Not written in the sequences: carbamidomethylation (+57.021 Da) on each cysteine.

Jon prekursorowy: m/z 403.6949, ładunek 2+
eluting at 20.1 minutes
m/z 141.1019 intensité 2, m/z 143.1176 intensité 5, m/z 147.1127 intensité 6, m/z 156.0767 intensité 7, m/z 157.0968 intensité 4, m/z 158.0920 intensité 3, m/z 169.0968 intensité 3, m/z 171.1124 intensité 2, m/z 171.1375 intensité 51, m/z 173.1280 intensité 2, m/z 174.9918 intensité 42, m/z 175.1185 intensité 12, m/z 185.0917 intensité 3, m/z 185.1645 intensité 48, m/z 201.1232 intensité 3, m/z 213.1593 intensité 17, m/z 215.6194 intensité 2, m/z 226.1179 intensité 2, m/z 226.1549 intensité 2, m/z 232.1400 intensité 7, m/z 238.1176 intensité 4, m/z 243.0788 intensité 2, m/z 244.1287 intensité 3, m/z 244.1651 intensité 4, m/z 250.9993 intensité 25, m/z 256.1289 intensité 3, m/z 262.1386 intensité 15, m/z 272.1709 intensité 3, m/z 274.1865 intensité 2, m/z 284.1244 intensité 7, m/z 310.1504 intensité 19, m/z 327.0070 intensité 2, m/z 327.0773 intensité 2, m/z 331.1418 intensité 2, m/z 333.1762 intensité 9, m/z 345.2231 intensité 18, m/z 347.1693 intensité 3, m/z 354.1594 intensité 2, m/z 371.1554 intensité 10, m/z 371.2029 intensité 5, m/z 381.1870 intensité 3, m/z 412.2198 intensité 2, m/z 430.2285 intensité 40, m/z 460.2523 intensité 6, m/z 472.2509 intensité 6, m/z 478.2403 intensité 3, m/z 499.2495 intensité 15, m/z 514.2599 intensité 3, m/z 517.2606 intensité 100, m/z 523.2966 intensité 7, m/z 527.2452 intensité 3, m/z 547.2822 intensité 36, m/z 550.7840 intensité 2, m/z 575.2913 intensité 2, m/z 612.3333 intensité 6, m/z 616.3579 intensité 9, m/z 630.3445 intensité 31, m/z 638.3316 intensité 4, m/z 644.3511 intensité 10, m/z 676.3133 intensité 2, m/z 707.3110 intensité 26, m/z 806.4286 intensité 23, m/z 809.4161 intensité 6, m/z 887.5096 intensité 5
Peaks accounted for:
547.2822 y5
707.3110 y6
345.2231 y3
175.1185 y1
232.1400 y2
460.2523 y4
158.0920 y1-NH3
354.1594 y6++
Best candidate: VCSDIGR (very high)
Modifications: only the fixed ones
Monoisotopic mass: 805.3752 Da
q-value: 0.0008
Protein's organism: Homo sapiens

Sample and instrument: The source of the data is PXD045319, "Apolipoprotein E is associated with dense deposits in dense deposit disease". Sample origin: Homo sapiens. Conditions of this sample: material: laser-microdissected glomeruli (FFPE kidney biopsy); clinical group: dense deposit disease. The digesting enzyme was trypsin.